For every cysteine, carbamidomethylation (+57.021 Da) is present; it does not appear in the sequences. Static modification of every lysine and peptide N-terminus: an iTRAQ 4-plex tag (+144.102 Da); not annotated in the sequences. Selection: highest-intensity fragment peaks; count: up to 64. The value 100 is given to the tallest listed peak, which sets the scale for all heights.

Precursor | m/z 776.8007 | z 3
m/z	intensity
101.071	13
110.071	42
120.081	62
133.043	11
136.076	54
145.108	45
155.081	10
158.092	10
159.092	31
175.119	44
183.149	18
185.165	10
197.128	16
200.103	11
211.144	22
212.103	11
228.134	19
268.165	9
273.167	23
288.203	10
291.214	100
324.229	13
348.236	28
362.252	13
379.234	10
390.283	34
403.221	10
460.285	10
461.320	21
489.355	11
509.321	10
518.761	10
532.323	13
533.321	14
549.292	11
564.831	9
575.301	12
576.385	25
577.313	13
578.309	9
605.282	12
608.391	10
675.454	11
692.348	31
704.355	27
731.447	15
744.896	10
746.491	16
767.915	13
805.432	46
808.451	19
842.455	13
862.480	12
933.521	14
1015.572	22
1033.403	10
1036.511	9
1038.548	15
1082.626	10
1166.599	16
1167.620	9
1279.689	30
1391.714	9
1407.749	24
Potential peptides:
  ATFNNLPLLVQVQAVSVVK	0.99
Mods: only the fixed ones
Precursor error: -0.8 ppm
Explained intensity: 35%
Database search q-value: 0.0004
Taxon: Mus musculus
Residues the ladder does not order: A1-N4, P7-L8, L9-Q13
Peaks accounted for: 291.214 -> y1; 390.283 -> y2; 489.355 -> y3; 576.385 -> y4; 675.454 -> y5; 746.491 -> y6; 578.309 -> b4; 692.348 -> b5; 805.432 -> b6; 1015.572 -> b8; 324.229 -> LPL internal; 101.071 -> immonium Q; 120.081 -> immonium F; 145.108 -> intact tag

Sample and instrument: Organism: Mus musculus. Experimental condition: material: sperm; itraq mix: Cmtm4 knockout and wild type. The digest was prepared with trypsin. The instrument in this experiment was Q Exactive.